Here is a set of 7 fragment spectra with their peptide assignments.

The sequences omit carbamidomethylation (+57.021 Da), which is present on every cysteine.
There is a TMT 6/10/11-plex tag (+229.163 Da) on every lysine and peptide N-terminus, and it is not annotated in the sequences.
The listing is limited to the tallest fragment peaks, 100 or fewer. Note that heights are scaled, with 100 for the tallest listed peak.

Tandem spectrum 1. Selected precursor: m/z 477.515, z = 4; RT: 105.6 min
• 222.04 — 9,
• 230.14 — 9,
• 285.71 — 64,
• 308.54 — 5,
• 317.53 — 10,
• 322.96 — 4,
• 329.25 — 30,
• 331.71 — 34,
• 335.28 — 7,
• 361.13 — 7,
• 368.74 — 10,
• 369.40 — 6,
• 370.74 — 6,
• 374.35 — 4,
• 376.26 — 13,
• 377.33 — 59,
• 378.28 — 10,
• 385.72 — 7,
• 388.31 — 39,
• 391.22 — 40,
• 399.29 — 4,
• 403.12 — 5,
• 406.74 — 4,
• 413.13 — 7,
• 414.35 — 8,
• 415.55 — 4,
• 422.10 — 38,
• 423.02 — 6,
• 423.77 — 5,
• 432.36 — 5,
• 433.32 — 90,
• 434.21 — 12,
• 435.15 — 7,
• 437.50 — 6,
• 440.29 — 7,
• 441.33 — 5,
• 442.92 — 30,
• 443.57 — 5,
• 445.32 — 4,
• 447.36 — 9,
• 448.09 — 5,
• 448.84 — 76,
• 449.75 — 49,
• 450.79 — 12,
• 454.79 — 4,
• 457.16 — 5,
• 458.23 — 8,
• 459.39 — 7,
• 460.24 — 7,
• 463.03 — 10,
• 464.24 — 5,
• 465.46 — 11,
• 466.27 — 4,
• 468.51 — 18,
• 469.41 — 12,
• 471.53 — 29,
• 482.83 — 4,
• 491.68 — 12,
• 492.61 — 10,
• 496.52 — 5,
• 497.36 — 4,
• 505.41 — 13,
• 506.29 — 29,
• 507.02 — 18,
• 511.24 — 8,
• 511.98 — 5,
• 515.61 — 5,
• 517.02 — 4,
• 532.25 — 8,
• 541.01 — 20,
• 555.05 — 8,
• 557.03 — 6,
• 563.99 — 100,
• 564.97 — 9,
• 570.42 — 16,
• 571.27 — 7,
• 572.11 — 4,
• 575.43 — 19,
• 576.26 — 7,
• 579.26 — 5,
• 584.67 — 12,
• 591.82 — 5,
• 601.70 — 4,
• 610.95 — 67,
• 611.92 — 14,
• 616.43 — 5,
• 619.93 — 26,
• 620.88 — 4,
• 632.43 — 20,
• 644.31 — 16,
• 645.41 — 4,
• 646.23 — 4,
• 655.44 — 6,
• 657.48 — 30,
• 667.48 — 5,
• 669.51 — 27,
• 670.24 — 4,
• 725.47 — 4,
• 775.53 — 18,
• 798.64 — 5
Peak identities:
  285.71 y3 2+
  361.13 b1
  376.26 y1
  391.22 b4 2+
  414.35 y6 2+
  422.10 y10 3+
  433.32 y2
  434.21 y2 isotope
  448.84 b5 2+
  458.23 b2
  505.41 b6 2+
  506.29 y8 2+
  541.01 b7 2+
  563.99 y9 2+
  570.42 y3
  571.27 y3 isotope
  575.43 b8-H2O 2+
  584.67 b8 2+
  610.95 b9-H2O 2+
  619.93 b9 2+
  632.43 y10 2+
  644.31 b3
  645.41 b3 isotope
  669.51 y4 or b10 2+
Sequence: MPWHDIASAVHGK
Match probability: 99%

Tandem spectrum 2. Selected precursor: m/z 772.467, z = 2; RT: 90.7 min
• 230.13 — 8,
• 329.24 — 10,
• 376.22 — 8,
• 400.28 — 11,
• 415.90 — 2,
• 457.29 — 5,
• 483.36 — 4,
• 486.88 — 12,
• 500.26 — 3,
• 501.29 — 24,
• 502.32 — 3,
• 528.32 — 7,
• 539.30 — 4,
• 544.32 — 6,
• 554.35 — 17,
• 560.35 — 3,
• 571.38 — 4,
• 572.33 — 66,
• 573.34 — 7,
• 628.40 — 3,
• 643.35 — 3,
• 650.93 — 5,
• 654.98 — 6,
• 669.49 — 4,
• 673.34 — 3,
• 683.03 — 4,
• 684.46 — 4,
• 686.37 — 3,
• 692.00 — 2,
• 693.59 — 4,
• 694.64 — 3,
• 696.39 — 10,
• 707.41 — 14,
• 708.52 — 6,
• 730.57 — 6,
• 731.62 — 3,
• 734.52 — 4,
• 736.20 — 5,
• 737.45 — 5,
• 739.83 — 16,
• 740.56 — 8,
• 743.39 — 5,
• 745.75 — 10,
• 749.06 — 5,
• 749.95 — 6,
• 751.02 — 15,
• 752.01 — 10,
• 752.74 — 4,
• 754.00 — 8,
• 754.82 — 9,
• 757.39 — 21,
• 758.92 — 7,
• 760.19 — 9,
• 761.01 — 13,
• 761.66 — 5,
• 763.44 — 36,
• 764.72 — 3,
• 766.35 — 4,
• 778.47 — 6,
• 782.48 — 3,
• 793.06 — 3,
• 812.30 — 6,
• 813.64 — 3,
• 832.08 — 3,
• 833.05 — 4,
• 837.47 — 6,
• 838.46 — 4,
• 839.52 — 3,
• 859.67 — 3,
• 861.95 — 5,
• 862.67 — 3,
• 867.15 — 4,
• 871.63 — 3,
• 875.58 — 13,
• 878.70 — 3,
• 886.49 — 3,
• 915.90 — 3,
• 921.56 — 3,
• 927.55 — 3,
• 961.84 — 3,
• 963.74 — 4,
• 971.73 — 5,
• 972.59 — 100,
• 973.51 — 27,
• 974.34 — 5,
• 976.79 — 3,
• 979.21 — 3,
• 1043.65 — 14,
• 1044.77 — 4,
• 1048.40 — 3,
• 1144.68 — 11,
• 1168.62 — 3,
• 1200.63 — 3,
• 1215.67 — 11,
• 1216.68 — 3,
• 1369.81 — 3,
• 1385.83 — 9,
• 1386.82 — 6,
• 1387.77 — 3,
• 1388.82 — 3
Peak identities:
  329.24 b1
  376.22 y1
  400.28 b2
  483.36 b3-H2O
  486.88 y7 2+
  501.29 b3
  502.32 b3 isotope
  539.30 y2
  544.32 a4
  554.35 b4-H2O
  572.33 b4
  573.34 b4 isotope
  669.49 b5
  707.41 y4
  708.52 y4 isotope
  763.44 precursor-H2O 2+
  778.47 y5
  837.47 b7
  838.46 b7 isotope
  875.58 y6
  972.59 y7
  973.51 y7 isotope
  1043.65 y8
  1044.77 y8 isotope
  1144.68 y9
  1168.62 b10
  1215.67 y10
  1216.68 y10 isotope
Sequence: VATAPPAPAYK
Match probability: 99%

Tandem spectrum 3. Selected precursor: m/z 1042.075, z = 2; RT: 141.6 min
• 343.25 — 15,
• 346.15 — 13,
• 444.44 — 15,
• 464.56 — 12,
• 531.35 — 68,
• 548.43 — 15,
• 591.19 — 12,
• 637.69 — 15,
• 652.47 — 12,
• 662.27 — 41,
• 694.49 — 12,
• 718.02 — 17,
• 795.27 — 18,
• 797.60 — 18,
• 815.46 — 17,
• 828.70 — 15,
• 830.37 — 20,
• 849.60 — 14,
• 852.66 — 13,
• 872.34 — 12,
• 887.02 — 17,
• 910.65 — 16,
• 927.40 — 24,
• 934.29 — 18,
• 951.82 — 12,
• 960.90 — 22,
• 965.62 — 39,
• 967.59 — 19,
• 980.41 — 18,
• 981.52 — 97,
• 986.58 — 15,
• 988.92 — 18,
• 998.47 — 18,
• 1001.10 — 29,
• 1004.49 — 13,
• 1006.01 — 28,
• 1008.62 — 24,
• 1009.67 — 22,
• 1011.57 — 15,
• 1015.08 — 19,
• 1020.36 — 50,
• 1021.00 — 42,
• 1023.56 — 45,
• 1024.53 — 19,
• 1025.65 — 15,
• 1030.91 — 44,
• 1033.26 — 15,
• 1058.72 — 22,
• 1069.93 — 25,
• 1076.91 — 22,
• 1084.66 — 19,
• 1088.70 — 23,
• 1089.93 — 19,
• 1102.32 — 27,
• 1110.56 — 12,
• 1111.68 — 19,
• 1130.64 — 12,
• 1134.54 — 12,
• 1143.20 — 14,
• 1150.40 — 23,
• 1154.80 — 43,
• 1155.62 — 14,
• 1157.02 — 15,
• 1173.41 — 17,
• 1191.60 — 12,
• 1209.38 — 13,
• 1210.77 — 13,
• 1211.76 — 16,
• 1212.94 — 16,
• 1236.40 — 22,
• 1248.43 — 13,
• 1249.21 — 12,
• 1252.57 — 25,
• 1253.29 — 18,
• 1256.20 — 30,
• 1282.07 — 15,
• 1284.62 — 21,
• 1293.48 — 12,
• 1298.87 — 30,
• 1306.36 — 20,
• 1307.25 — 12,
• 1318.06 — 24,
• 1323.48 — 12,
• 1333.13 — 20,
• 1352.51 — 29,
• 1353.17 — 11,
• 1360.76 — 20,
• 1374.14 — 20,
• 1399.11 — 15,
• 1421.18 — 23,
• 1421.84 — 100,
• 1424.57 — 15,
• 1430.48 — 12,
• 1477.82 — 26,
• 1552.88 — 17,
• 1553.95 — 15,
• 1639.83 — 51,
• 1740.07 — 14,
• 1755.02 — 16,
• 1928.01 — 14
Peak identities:
  531.35 b3
  662.27 b4
  872.34 b6
  981.52 y9
  1033.26 precursor-H2O 2+
  1110.56 y10
  1173.41 b9
  1211.76 y11
  1252.57 b10-H2O
  1421.84 y13
  1552.88 y14
  1553.95 y14 isotope
  1639.83 y15
Sequence: VDSMPLTEAPAFILPPR
Match probability: 99%

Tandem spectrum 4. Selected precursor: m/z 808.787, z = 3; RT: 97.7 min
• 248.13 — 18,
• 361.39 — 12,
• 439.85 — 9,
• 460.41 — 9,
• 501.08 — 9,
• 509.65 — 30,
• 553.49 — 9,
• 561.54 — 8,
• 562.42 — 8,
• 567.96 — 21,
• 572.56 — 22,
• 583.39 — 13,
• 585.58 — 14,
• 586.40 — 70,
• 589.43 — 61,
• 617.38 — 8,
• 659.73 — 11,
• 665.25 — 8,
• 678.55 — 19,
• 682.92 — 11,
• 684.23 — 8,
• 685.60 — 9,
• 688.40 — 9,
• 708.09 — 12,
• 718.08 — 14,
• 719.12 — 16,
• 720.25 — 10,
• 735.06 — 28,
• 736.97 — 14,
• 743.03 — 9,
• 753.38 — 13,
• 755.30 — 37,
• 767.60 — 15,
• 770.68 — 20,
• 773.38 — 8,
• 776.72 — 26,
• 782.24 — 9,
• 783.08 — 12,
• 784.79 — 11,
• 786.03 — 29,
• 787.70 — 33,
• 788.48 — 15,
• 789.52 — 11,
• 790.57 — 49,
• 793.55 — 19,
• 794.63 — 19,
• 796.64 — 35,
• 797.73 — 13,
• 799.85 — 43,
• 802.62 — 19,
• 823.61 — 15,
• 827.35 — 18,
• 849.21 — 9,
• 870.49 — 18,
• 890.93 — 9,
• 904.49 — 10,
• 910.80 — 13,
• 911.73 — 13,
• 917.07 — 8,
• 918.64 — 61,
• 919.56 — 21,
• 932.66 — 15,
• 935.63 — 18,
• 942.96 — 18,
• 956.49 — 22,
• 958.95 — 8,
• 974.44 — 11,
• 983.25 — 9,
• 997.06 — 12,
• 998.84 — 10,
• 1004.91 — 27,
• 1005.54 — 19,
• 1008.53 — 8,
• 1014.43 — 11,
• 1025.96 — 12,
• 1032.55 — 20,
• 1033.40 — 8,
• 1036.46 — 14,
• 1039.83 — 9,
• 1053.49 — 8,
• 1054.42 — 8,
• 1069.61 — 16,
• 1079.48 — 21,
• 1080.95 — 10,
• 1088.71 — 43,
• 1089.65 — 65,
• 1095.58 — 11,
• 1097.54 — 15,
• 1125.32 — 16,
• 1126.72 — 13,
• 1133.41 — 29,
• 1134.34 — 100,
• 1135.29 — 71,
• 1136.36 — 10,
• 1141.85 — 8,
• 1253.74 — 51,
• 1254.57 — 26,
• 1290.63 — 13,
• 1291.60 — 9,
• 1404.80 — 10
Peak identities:
  361.39 b1
  460.41 b2
  561.54 a3
  586.40 b6 2+
  589.43 b3
  617.38 y6
  678.55 b8 2+
  735.06 b9 2+
  904.49 b12 2+
  918.64 y15 2+
  956.49 y9
  983.25 y16 2+
  997.06 b14 2+
  1032.55 y17 2+
  1069.61 y10
  1253.74 y12
  1254.57 y12 isotope
Sequence: MVEPQKPSLPNQQGIGSR
Match probability: 99%

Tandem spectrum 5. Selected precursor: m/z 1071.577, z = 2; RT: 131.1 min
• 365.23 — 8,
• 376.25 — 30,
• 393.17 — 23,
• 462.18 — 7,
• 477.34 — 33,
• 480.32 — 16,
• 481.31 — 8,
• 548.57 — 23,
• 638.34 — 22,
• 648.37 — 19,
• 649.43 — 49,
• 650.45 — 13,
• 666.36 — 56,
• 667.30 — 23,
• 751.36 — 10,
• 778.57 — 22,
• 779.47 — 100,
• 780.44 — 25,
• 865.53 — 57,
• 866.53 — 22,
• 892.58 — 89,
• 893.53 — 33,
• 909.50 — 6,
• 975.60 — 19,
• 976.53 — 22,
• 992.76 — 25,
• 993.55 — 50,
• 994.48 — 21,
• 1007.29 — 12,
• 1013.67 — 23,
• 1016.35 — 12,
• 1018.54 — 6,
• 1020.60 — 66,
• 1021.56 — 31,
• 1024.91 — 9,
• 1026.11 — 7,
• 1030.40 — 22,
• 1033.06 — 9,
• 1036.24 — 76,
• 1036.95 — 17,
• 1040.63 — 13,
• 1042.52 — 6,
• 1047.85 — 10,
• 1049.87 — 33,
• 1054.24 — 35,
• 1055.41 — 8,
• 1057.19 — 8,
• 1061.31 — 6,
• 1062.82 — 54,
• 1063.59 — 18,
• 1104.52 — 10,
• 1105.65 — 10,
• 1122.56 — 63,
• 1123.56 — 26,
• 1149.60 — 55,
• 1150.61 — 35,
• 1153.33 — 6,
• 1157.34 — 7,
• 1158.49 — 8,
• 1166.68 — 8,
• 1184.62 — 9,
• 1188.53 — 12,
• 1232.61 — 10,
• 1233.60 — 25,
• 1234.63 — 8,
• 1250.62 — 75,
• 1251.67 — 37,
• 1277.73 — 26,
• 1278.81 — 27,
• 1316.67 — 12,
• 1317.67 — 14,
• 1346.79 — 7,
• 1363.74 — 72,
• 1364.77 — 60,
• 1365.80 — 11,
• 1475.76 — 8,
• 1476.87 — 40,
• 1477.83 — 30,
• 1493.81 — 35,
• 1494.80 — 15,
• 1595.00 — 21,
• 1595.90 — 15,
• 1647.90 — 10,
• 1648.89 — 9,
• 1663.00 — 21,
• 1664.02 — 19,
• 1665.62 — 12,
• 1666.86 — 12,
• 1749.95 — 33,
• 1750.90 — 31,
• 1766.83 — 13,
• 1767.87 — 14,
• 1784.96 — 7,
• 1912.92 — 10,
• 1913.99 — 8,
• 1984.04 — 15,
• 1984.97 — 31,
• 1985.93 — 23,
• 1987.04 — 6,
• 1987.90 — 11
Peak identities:
  365.23 a1
  376.25 y1
  393.17 b1
  462.18 b2-H2O
  477.34 y2
  480.32 b2
  638.34 a3
  648.37 b3-H2O
  649.43 y4
  650.45 y4 isotope
  666.36 b3
  667.30 b3 isotope
  751.36 a4
  778.57 y5
  779.47 b4
  780.44 b4 isotope
  865.53 y6
  866.53 y6 isotope
  892.58 b5
  893.53 b5 isotope
  975.60 y7-H2O
  976.53 y7-NH3
  993.55 y7
  994.48 y7 isotope
  1020.60 b6
  1021.56 b6 isotope
  1062.82 precursor-H2O 2+
  1122.56 y8
  1123.56 y8 isotope
  1149.60 b7
  1150.61 b7 isotope
  1232.61 y9-H2O
  1233.60 y9-NH3
  1234.63 y9-NH3 isotope
  1250.62 y9
  1251.67 y9 isotope
  1277.73 b8
  1363.74 y10
  1475.76 b10-H2O
  1476.87 y11
  1477.83 y11 isotope
  1493.81 b10
  1494.80 b10 isotope
  1647.90 b12-H2O
  1648.89 b12-H2O isotope
  1663.00 y12
  1664.02 y12 isotope
  1749.95 y13
  1750.90 y13 isotope
  1766.83 b13
  1767.87 b13 isotope
Sequence: YSWLLQEQSETATK
Match probability: 99%

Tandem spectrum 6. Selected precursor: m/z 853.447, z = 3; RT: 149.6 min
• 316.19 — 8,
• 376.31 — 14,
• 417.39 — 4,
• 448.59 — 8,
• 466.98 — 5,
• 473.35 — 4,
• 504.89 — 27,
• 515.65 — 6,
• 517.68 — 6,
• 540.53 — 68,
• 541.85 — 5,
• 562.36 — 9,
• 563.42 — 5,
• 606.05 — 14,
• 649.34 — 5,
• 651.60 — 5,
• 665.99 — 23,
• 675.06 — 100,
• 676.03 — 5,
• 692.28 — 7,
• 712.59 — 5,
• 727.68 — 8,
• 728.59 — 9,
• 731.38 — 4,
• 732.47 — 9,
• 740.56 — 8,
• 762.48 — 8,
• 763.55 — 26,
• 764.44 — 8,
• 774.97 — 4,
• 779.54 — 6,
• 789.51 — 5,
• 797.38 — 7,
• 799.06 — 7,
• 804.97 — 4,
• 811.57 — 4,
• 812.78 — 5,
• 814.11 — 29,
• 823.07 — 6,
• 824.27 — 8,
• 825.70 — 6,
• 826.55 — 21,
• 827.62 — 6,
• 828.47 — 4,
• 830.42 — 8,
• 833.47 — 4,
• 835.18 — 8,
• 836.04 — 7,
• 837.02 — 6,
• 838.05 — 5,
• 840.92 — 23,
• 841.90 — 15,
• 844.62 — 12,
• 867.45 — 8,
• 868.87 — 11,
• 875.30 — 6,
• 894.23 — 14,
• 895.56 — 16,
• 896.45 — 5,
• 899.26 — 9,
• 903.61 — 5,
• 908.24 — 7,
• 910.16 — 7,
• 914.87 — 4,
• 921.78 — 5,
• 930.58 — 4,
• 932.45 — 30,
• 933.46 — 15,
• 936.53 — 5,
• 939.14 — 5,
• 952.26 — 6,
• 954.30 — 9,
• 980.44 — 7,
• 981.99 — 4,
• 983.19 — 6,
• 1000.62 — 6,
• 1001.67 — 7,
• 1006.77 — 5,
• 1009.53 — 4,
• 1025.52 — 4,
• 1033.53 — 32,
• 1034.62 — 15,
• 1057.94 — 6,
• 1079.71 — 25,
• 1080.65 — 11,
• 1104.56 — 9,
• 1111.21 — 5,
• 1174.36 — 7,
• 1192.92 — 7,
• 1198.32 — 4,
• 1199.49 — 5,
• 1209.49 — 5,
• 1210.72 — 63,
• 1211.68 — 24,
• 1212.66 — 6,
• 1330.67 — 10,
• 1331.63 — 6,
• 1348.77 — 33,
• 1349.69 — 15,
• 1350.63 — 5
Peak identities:
  504.89 b6 2+
  540.53 b7 2+
  606.05 b8 2+
  665.99 y12-H2O 2+
  675.06 y12 2+
  732.47 b4
  740.56 y13 2+
  763.55 b11 2+
  814.11 b12 2+
  895.56 b5
  896.45 b5 isotope
  932.45 y8
  933.46 y8 isotope
  1033.53 y9
  1034.62 y9 isotope
  1079.71 b7
  1080.65 b7 isotope
  1104.56 y10
  1210.72 b8
  1211.68 b8 isotope
  1330.67 y12-H2O
  1348.77 y12
  1349.69 y12 isotope
Sequence: LLEFYLAMPFATPM[Oxidation]EAELAR
Match probability: 90%

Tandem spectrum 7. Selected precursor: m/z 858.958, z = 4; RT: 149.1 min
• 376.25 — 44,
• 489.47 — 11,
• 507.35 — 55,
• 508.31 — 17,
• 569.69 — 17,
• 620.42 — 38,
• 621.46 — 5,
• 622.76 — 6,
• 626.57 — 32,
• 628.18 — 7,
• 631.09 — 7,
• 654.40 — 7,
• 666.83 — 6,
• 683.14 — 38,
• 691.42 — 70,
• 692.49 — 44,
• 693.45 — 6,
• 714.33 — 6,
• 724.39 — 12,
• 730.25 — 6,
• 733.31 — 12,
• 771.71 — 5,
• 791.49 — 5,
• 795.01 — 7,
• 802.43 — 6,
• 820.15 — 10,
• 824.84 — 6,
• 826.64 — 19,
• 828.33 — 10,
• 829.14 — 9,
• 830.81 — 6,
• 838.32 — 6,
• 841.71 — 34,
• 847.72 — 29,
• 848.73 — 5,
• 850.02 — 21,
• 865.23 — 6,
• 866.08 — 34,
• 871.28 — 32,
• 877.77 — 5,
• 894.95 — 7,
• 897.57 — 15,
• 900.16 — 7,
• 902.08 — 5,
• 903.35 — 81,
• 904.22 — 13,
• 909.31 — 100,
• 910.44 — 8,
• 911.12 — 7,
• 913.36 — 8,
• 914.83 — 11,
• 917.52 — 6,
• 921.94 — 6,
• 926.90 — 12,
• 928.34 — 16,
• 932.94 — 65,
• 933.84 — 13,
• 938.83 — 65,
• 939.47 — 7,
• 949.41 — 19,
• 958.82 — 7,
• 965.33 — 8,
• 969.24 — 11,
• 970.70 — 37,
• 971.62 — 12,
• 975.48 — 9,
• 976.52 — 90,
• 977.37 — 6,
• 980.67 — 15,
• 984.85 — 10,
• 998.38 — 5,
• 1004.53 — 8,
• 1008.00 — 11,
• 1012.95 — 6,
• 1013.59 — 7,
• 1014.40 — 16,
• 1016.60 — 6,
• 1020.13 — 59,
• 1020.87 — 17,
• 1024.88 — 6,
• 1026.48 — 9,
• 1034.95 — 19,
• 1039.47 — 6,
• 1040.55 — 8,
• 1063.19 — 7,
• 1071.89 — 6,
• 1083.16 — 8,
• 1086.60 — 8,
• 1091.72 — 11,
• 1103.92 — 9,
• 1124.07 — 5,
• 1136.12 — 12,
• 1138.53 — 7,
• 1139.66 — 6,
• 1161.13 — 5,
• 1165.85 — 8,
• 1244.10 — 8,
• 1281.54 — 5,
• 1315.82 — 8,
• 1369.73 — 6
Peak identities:
  376.25 y1
  507.35 y2
  508.31 y2 isotope
  620.42 y3
  621.46 y3 isotope
  626.57 b9 2+
  691.42 y4
  841.71 b13 2+
  926.90 y14 2+
  949.41 b15 2+
  984.85 y15 2+
  1016.60 y7-NH3
  1034.95 y16 2+
  1039.47 b7
  1086.60 b17 2+
  1091.72 y17 2+
  1136.12 b18 2+
  1138.53 b8
  1139.66 b8 isotope
Sequence: FFDSQGQVLLTDTNTQFVEQTIAIMK
Match probability: 90%

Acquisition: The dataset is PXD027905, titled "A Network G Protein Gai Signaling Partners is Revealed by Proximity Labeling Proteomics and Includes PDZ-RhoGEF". The sample comes from Homo sapiens. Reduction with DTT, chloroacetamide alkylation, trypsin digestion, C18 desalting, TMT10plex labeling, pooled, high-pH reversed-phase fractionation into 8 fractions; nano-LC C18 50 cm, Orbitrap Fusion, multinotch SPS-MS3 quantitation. Protease for the digest: trypsin. The mass spectrometer used was Orbitrap Fusion, with CID as the fragmentation method. Fragment masses are of low resolution, good to about 0.5 m/z.